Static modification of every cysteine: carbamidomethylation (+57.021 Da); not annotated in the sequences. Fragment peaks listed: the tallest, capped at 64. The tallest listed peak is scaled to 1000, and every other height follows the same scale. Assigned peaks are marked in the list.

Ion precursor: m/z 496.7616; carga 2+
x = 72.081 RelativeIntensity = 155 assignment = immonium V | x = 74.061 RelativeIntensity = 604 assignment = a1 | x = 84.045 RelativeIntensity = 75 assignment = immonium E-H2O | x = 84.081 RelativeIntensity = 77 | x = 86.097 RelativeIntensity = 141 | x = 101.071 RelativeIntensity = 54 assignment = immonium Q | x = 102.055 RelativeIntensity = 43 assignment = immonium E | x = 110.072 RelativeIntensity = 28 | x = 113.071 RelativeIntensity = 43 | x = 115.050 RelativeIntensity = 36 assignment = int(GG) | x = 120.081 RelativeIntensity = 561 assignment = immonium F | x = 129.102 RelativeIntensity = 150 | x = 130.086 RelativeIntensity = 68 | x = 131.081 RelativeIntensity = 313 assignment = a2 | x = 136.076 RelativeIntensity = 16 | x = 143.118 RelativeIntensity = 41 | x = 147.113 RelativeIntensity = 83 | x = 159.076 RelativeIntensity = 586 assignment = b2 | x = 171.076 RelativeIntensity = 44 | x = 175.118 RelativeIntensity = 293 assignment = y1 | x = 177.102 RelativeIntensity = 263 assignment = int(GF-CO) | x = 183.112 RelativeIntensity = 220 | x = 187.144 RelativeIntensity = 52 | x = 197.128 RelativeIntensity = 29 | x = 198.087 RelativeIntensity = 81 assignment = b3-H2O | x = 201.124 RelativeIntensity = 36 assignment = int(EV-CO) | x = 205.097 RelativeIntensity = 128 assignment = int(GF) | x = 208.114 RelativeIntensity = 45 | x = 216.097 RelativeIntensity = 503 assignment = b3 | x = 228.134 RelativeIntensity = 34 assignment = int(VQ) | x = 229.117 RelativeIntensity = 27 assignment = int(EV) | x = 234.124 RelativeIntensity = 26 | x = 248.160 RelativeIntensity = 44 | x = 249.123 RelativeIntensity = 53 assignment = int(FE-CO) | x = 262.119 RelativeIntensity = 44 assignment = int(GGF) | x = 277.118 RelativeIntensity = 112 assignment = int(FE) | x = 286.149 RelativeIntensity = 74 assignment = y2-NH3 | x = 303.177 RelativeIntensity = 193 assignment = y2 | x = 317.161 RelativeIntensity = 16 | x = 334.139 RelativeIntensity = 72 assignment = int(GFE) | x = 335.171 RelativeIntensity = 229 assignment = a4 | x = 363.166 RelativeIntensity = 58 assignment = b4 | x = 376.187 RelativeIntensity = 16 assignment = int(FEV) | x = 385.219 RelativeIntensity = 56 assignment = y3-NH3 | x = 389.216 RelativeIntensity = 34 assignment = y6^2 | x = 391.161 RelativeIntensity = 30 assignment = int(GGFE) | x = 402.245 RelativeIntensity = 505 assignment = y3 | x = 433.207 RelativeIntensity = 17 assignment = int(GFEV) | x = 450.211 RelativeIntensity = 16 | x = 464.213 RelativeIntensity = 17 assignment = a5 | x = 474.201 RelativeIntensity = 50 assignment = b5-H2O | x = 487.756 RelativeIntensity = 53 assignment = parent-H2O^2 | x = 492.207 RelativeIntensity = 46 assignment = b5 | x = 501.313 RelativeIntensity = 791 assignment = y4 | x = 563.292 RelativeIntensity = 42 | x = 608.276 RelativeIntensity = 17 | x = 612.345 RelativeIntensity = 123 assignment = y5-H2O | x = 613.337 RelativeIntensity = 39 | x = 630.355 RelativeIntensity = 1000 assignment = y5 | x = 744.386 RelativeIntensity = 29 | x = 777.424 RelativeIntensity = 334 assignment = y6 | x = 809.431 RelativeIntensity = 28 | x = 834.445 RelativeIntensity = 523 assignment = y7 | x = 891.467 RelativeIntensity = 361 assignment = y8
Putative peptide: TGGFEVVQR
Probability: 0.99
PTMs: none
Chemical formula: C43H69N13O14
Calculated mass: 991.5087 Da
Precursor mass error: -0.0 ppm
Explained intensity: 87%
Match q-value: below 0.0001
Protein match: Beta-lactamase-like protein (RAM_41580, A0A9R0UDG3)
Position in protein: 249-257
Species: Amycolatopsis mediterranei
Precursor neutral mass: 991.509 Da
Order not shown by the fragments: none

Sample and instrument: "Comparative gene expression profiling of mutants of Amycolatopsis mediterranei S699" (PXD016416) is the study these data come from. Sample from Amycolatopsis mediterranei S699. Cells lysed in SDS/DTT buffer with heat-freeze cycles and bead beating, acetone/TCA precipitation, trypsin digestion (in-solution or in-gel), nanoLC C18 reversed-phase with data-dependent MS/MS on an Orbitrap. Conditions of this sample: material: cells. Protein cleavage by trypsin. These spectra were measured on Q Exactive.